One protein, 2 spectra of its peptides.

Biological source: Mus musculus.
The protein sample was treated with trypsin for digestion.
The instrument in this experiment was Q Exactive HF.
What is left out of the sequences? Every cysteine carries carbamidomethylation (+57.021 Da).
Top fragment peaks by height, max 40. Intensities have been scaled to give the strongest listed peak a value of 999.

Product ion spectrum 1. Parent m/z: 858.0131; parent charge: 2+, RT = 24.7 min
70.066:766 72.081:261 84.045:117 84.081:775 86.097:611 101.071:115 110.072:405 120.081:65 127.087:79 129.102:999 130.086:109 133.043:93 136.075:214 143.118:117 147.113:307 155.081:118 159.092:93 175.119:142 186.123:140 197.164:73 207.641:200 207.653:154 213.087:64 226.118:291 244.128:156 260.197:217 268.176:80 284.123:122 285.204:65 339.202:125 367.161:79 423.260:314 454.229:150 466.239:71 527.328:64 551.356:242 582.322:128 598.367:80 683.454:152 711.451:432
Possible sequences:
1. KRIEAIPQIDKYLK - near certain
Peak assignments: 129.102 = y1-H2O, 84.081 = immonium K-NH3, 70.066 = immonium P, 86.097 = immonium L/I, 711.451 = b6, 423.260 = y3, 147.113 = y1, 551.356 = y4, 260.197 = y2, 136.075 = immonium Y, 683.454 = a6, 454.229 = internal-PQID, 582.322 = internal-PQIDK, 339.202 = internal-IPQ, 84.045 = immonium E-H2O, 101.071 = immonium Q, 130.086 = y1-NH3, 268.176 = b2-NH3, 598.367 = b5, 285.204 = b2, 527.328 = b4

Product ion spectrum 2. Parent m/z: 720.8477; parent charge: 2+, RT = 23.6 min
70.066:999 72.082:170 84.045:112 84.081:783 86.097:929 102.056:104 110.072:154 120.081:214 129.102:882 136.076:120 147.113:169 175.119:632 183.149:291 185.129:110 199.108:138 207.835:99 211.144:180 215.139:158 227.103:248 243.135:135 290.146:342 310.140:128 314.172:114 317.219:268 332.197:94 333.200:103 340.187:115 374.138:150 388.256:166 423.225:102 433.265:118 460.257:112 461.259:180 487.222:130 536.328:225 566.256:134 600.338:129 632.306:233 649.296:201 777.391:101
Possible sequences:
1. LPEM(+15.99)LKM(+15.99)FEDR - near certain
Peak assignments: 70.066 = immonium P, 86.097 = immonium L/I, 84.081 = immonium K-NH3, 175.119 = y1, 290.146 = y2, 183.149 = a2, 227.103 = internal-PE, 120.081 = immonium F, 649.296 = y5-CH4SO, 211.144 = b2, 374.138 = internal-PEM(+15.99), 199.108 = internal-PE-CO, 566.256 = y4, 487.222 = b4, 340.187 = b3, 84.045 = immonium E-H2O, 102.056 = immonium E, 423.225 = b4-CH4SO, 777.391 = y6-CH4SO

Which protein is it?
Glutathione S-transferase class-mu 26 kDa isozyme (P08515, Schistosoma japonicum).

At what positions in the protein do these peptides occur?
LPEMLKMFEDR (126-136), KRIEAIPQIDKYLK (181-194).

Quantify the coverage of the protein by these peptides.
They account for 25 of the protein's 218 residues (11%).